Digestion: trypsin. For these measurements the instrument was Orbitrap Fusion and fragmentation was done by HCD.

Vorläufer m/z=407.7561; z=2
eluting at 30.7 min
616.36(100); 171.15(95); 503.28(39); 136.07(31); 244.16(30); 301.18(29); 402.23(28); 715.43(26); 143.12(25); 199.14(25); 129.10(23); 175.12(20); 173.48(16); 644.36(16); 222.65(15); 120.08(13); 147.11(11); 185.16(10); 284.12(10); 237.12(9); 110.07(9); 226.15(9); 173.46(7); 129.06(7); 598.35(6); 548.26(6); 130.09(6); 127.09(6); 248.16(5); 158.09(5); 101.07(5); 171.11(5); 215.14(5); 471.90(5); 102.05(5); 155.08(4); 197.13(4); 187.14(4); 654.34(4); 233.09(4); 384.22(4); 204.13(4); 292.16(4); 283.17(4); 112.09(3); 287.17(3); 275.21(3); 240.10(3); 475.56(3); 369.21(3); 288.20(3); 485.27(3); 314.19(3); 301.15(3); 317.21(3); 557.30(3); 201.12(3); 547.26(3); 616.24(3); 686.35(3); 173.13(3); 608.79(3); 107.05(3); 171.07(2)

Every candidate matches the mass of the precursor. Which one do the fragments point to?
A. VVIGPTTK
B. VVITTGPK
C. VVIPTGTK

B, sequence VVITTGPK.

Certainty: near certain
Assignments: 147.11: y1, 244.16: y2, 301.18: y3, 402.23: y4, 503.28: y5, 616.36: y6, 715.43: y7, 199.14: b2, 129.10: y1-18, 130.09: y1-17, 226.15: y2-18, 283.17: y3-18, 384.22: y4-18, 485.27: y5-18, 598.35: y6-18, 171.15: a2, 127.09: GP-28 internal, 155.08: GP internal, 187.14: IT-28 internal, 197.13: IT-18 internal, 215.14: IT internal